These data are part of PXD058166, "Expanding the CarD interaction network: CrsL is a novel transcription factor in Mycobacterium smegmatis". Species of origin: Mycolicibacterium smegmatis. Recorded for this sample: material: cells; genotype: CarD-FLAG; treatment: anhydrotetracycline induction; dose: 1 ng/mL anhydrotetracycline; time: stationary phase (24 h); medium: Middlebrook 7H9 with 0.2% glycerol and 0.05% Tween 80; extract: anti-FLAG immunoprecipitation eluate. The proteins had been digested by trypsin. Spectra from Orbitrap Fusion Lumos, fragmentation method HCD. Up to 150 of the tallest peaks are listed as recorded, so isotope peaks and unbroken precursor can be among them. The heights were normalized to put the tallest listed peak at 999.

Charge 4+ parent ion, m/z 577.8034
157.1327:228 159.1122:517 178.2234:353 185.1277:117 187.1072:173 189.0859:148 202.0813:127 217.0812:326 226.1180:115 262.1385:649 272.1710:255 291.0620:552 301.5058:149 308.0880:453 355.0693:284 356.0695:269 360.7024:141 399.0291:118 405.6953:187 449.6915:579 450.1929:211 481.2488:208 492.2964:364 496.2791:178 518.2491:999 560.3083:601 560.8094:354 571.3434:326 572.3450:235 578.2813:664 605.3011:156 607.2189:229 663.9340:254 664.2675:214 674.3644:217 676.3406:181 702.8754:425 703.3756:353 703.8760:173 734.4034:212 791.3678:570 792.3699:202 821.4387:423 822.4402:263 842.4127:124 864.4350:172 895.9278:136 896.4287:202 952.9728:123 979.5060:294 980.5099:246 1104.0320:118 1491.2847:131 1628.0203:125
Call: RRGAHAAISAQLDGIDADLMAR (probable)
Formula: C95H162N34O31S; Monoisotopic mass: 2307.1866 Da; Matched intensity: 23%; Backbone bonds with an ion: 8 of 21; Source protein: Uncharacterized protein (MSMEG_6434, A0R659); Protein's organism: Mycolicibacterium smegmatis; Measured neutral mass: 2307.184 Da; Residues the ladder does not order: R1-A7, I8-A10, L12-D13, D18-R22
Identified fragments: 360.7024 (b7^2+), 496.2791 (b10^2+), 560.3083 (b11^2+), 560.8094 (b11^2+ isotope), 605.3011 (y5), 674.3644 (b13^2+), 676.3406 (y6), 702.8754 (b14^2+), 703.3756 (b14^2+ isotope), 703.8760 (b14^2+ 2nd isotope), 791.3678 (y7), 792.3699 (y7 isotope)